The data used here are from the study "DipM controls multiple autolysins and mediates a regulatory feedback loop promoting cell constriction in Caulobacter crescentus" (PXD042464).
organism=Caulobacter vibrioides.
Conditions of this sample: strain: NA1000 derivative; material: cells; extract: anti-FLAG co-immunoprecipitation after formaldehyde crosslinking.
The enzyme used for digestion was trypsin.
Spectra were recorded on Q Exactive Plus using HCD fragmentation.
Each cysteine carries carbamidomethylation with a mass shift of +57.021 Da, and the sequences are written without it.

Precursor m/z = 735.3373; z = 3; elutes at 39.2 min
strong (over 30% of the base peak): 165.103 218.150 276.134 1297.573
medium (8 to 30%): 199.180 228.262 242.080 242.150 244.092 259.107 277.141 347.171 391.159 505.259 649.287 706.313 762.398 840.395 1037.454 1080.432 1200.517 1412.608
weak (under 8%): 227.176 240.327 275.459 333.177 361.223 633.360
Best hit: FQAGLFENPYCDEKTADAK (high, 99%)
Theoretical neutral mass: 2202.9892 Da; Precursor error: +0.4 ppm; Cleavages seen: 11 of 18; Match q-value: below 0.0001; Protein match: beta-glucosidase (CCNA_03149, A0A0H3CBJ4); Location: 411-429; Precursor neutral mass: 2202.990 Da; Order not shown by the fragments: F1-Q2, G4-E7, C11-D12, T15-A16, A18-K19
Interpreted peaks: y2 218.150; AGL internal 242.150; EN internal 244.092; b2-NH3 259.107; b2 276.134; y3 333.177; b3 347.171; FEN internal 391.159; y5 505.259; y6 633.360; y11 2+ 649.287; y12 2+ 706.313; y7 762.398; y9 1037.454; y10 1200.517; y11 1297.573